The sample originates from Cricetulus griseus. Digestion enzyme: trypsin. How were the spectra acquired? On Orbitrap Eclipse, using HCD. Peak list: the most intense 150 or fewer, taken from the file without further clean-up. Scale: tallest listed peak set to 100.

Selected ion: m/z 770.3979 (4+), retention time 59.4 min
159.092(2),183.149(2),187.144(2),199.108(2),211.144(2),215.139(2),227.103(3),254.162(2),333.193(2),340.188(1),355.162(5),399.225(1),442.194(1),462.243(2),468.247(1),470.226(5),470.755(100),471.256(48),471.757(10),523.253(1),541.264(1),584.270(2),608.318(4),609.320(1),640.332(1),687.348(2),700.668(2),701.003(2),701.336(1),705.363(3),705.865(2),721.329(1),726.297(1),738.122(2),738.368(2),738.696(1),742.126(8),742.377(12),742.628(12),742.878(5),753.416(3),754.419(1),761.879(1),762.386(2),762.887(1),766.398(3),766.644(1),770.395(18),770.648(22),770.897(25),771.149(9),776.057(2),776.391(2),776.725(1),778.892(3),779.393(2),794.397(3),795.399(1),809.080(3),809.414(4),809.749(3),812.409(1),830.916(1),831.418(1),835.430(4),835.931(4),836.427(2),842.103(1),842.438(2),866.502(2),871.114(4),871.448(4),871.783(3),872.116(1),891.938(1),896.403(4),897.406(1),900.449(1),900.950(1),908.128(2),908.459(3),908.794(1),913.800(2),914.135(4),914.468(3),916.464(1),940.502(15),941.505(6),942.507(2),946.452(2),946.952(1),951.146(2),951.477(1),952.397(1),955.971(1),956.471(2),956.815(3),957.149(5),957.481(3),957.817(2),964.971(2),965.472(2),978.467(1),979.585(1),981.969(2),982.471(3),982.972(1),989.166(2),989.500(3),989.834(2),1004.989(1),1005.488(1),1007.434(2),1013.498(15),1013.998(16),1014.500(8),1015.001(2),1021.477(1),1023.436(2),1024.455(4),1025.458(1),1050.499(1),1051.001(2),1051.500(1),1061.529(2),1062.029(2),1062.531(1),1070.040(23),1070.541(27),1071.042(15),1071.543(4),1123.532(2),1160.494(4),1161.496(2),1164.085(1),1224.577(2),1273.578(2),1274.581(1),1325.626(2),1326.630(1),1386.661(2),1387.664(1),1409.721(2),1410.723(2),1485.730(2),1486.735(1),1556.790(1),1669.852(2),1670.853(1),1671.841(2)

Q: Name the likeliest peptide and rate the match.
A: IPEQSVVLLHAC[+57.0215]AHNPTGVDPRPEQWK
Certainty: 0.99
Other possibilities: none found

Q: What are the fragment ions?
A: y2 (333.193) | y5 (687.348) | y7 (940.502) | y7^2 (470.755) | y12 (1409.721) | y12^2 (705.363) | y13^2 (762.386) | y14^2 (830.916) | y16^2 (946.452) | y17^2 (981.969) | y18^2 (1050.499) | y18^3 (700.668) | y19^3 (738.368) | y20^3 (776.057) | y21^3 (809.080) | y22^3 (842.103) | y23^3 (871.114) | y24^3 (913.800) | y25^3 (956.815) | y26^3 (989.166) | y26^4 (742.126) | b2 (211.144) | b3 (340.188) | b4 (468.247) | b7 (753.416) | b8 (866.502) | b9 (979.585) | b15 (1669.852) | b15^2 (835.430) | b20^2 (1070.040) | y7-NH3^2 (462.243) | b20-NH3^2 (1061.529) | a2 (183.149) | precursor^4 (770.395) | PT internal (199.108) | PE internal (227.103) | PR internal (254.162) | PEQ internal (355.162) | PEQS internal (442.194) | PTGVD internal (470.226) | PEQSV internal (541.264) | PRPEQ internal (608.318) | PEQSVV internal (640.332) | PRPEQW internal (794.397) | immonium W (159.092) | y7^2 iso1 (471.256) | y7^2 iso2 (471.757) | PRPEQ internal iso1 (609.320) | y18^3 iso1 (701.003) | y18^3 iso2 (701.336) | y12^2 iso1 (705.865) | y19^3 iso1 (738.696) | y26^4 iso1 (742.377) | y26^4 iso2 (742.628) | y26^4 iso3 (742.878) | b7 iso1 (754.419) | y13^2 iso1 (762.887) | precursor^4 iso1 (770.648) | precursor^4 iso2 (770.897) | precursor^4 iso3 (771.149) | y20^3 iso1 (776.391) | y20^3 iso2 (776.725) | PRPEQW internal iso1 (795.399) | y21^3 iso1 (809.414) | y21^3 iso2 (809.749) | y14^2 iso1 (831.418) | b15^2 iso1 (835.931) | b15^2 iso2 (836.427) | y22^3 iso1 (842.438) | y23^3 iso1 (871.448) | y23^3 iso2 (871.783) | y23^3 iso3 (872.116) | y24^3 iso1 (914.135) | y24^3 iso2 (914.468) | y7 iso1 (941.505) | y7 iso2 (942.507) | y16^2 iso1 (946.952) | y25^3 iso1 (957.149) | y25^3 iso2 (957.481) | y25^3 iso3 (957.817) | y17^2 iso1 (982.471) | y17^2 iso2 (982.972) | y26^3 iso1 (989.500) | y26^3 iso2 (989.834) | y18^2 iso1 (1051.001) | y18^2 iso2 (1051.500) | b20-NH3^2 iso1 (1062.029) | b20-NH3^2 iso2 (1062.531) | b20^2 iso1 (1070.541) | b20^2 iso2 (1071.042) | b20^2 iso3 (1071.543) | y12 iso1 (1410.723) | b15 iso1 (1670.853)